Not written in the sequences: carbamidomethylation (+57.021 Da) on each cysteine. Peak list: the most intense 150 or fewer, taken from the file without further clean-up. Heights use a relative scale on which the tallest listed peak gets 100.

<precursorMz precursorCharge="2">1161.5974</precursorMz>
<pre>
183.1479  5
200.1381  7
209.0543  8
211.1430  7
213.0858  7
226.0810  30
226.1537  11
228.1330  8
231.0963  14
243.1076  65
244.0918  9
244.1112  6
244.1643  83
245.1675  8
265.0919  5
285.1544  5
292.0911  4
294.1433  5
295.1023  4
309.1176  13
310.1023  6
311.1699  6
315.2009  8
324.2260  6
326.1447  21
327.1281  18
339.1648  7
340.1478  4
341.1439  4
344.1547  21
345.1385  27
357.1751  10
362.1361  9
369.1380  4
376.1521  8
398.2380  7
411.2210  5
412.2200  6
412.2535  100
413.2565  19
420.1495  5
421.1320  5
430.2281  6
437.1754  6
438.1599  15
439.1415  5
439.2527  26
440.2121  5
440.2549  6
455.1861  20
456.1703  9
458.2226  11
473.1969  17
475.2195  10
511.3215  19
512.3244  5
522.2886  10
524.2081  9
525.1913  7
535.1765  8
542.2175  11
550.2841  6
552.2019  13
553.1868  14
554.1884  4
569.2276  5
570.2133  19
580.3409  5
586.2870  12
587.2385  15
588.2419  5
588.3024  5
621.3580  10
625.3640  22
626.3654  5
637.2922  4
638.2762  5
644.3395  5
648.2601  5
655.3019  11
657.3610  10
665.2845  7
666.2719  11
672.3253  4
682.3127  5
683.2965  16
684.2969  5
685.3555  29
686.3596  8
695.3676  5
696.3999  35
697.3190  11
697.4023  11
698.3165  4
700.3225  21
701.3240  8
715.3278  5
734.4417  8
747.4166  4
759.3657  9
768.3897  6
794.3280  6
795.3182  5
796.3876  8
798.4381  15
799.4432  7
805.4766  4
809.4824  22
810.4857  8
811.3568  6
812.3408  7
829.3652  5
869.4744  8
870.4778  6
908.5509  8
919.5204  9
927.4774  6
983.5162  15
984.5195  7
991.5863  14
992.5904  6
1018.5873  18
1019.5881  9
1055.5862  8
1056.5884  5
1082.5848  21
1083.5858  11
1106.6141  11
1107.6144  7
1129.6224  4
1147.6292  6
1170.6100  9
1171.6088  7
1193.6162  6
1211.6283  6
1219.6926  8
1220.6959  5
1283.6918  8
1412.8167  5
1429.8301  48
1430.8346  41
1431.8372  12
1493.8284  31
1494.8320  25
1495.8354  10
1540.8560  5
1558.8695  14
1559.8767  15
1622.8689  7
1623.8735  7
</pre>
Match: NQTENIEPLLDM(ox)VIANVPAPK (near certain, 99%)
Modified residues: oxidation on M12
Elemental formula: C101H168N26O34S
Share of listed intensity explained: 71%
Bonds covered: 17 of 20
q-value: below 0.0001
Taxon: Flavobacterium johnsoniae
Measured neutral mass: 2321.180 Da
Peak annotations:
412.2535  y4
244.1643  y2
243.1076  b2
1429.8301  y14-CH4SO
1430.8346  y14-CH4SO iso1
696.3999  y7
1493.8284  y14
226.0810  b2-NH3
685.3555  internal PLLDM(ox)V
345.1385  internal TEN
439.2527  internal PLLD
1494.8320  y14 iso1
809.4824  y8
625.3640  y6
700.3225  b6
326.1447  b3-H2O
344.1547  b3
455.1861  b4-H2O
413.2565  y4 iso1
570.2133  b5-NH3
511.3215  y5
327.1281  b3-NH3
473.1969  b4
683.2965  b6-NH3
587.2385  b5
1559.8767  y15-CH4SO iso1
1558.8695  y15-CH4SO
991.5863  y10-CH4SO
231.0963  internal TE
1431.8372  y14-CH4SO iso2
586.2870  internal PLLDM(ox)
226.1537  y2-H2O
697.4023  y7 iso1
1106.6141  y11-CH4SO
458.2226  internal TENI
357.1751  internal ENI
1495.8354  y14 iso2
475.2195  internal LDM(ox)V
362.1361  internal DM(ox)V
1170.6100  y11
244.0918  internal EN
456.1703  b4-NH3
228.1330  internal NI
701.3240  b6 iso1
1055.5862  y10
908.5509  y9
245.1675  y2 iso1
810.4857  y8 iso1
315.2009  y3
686.3596  internal PLLDM(ox)V iso1
1283.6918  y12
376.1521  internal LDM(ox)
1219.6926  y12-CH4SO
1622.8689  y15
200.1381  internal NI-CO
812.3408  b7-NH3
1623.8735  y15 iso1
1171.6088  y11 iso1
1107.6144  y11-CH4SO iso1
339.1648  internal ENI-H2O
211.1430  internal PL
213.0858  internal TE-H2O
398.2380  internal VIAN
311.1699  internal NVP
244.1112  b2 iso1
324.2260  internal PLL
811.3568  b7-H2O
992.5904  y10-CH4SO iso1
440.2549  internal PLLD iso1
569.2276  b5-H2O
684.2969  b6-NH3 iso1
1220.6959  y12-CH4SO iso1
183.1479  internal PL-CO
285.1544  internal ANV
682.3127  b6-H2O
829.3652  b7
588.2419  b5 iso1
626.3654  y6 iso1
1056.5884  y10 iso1
512.3244  y5 iso1
672.3253  a6
747.4166  y14²⁺

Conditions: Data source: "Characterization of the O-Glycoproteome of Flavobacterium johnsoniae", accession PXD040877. Species sampled: Flavobacterium johnsoniae UW101. The sample: strain: UW101; material: soluble fraction; extract: SDS-PAGE gel bands, trypsin digest. Cleaved with trypsin. Spectra were acquired on Orbitrap Fusion Lumos.